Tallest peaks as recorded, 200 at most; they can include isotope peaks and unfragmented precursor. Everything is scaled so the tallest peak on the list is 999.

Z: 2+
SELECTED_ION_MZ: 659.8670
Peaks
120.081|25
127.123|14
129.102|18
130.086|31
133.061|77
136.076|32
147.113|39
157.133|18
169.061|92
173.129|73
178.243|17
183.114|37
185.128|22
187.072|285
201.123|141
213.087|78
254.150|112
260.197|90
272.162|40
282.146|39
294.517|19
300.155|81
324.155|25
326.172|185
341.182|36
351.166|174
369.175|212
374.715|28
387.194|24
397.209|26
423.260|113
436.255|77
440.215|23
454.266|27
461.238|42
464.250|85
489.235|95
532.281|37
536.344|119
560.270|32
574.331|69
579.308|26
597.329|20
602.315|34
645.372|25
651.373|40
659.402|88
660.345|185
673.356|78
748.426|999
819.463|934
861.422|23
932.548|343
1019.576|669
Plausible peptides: {"EGLSLAPDLYLK": "99%"}
Modified residues: none
Calculated mass: 1317.7180 Da
Mass error: +1.1 ppm
Matched intensity: 78%
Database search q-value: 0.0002
Explained peaks: 129.10 is y1-H2O, 130.09 is y1-NH3, 136.08 is Imm-Y, 147.11 is y1, 157.13 is LA-CO internal, 169.06 is b2-H2O, 173.13 is LS-CO internal, 183.11 is LS-H2O internal, 185.13 is LA internal, 187.07 is b2, 201.12 is LS internal, 213.09 is PD internal, 260.20 is y2, 272.16 is a3, 282.15 is b3-H2O, 300.16 is b3, 326.17 is PDL internal, 369.18 is b4-H2O, 374.72 is y6++, 397.21 is LAPD internal, 423.26 is y3, 489.24 is PDLY internal, 536.34 is y4, 602.32 is PDLYL internal, 651.37 is y5, 748.43 is y6, 819.46 is y7, 932.55 is y8, 1019.58 is y9

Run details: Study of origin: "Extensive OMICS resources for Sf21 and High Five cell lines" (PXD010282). Species in the dataset: Spodoptera frugiperda and Trichoplusia ni. Conditions of this sample: strain: High Five; material: cells; extract: tryptic peptides, high pH reversed-phase prefractionated; method: MaxQuant Andromeda peak list, HCD FTMS. Proteins were subjected to digestion with trypsin. Multiply charged fragments may be listed at their singly charged m/z, since the data were charge-deconvoluted.